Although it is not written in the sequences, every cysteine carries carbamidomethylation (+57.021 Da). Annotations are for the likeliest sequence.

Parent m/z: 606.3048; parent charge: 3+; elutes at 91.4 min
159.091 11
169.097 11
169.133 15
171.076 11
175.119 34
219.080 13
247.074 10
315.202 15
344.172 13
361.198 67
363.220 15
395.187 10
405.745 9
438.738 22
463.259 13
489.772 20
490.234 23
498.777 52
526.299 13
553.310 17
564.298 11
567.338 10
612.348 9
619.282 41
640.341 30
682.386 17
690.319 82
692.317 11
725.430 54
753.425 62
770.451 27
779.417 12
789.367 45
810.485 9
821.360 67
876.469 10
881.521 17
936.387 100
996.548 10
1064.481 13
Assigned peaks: 159.091 (imm. W) | 169.097 (b2+) | 175.119 (y1+) | 219.080 (DM-CO internal) | 247.074 (DM internal) | 344.172 (y2-NH3+) | 361.198 (y2+) | 489.772 (b9-H2O++) | 498.777 (b9++) | 553.310 (b5+) | 564.298 (b10++) | 612.348 (a6+) | 619.282 (y4+) | 640.341 (b6+) | 682.386 (PIRDSL internal) | 690.319 (y5+) | 725.430 (a7+) | 753.425 (b7+) | 821.360 (y6+) | 881.521 (b8+) | 936.387 (y7+) | 996.548 (b9+) | 1064.481 (y8+)
Match: APIRDSLKDMAEEWR [99%]
PTMs: none
Elemental formula: C78H125N23O25S
Theoretical neutral mass: 1815.8938 Da
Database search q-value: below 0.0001
From protein: Elongation factor G (fusA, Q5LMR4)
Location: 209-223
Order taken from the database: A1-P2, I3-D5

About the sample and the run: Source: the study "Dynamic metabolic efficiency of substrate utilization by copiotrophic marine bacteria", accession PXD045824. The study covers Alteromonas macleodii and Ruegeria pomeroyi DSS-3. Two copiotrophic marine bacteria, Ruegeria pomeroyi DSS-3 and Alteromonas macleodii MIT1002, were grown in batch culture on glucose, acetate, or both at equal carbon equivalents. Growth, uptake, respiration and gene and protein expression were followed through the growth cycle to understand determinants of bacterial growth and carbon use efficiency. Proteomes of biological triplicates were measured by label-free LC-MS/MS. Sample conditions: strain: DSS-3; material: cells; medium: glucose + acetate. Enzymatic digestion was performed using trypsin. The measurements were made on Orbitrap Fusion.